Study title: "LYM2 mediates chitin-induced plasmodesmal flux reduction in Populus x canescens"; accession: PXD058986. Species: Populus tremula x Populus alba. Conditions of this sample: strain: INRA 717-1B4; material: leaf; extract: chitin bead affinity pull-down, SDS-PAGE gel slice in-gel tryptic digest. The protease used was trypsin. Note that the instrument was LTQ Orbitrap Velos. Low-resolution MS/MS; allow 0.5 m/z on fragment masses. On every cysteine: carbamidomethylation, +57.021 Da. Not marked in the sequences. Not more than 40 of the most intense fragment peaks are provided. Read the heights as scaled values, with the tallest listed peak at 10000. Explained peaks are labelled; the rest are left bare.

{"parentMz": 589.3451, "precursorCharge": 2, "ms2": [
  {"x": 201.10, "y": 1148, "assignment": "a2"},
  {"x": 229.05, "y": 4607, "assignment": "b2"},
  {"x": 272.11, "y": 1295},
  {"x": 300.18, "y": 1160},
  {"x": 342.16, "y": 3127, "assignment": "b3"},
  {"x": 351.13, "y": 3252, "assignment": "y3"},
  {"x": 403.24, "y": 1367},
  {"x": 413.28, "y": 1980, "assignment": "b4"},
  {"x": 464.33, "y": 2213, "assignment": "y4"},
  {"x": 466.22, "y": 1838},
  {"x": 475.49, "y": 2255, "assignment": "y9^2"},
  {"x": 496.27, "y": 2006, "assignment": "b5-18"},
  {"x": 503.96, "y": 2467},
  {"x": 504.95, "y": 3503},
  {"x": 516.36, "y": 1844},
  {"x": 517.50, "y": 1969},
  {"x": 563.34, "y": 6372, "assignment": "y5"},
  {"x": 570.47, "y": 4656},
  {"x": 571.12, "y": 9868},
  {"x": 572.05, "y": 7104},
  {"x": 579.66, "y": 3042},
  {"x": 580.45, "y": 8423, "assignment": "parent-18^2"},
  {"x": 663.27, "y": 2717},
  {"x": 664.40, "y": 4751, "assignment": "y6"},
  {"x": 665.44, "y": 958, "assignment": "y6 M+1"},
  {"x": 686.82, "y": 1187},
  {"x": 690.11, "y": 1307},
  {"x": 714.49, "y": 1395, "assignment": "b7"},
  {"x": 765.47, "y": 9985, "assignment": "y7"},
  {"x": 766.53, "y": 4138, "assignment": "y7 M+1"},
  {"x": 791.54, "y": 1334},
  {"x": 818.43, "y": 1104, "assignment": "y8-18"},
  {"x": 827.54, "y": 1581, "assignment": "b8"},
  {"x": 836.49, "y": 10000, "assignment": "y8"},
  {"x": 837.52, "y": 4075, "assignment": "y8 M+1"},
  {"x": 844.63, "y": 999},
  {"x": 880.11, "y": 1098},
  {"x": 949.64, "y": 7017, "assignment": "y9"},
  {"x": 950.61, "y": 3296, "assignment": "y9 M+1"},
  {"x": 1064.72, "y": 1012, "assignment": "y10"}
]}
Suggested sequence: IDIATTVLGFK
Confidence: confident
Elemental formula: C55H92N12O16 | Precursor mass error: +0.2 ppm | Matched intensity: 63% | Cleavages seen: 8 of 10 | Order taken from the database: G9-K11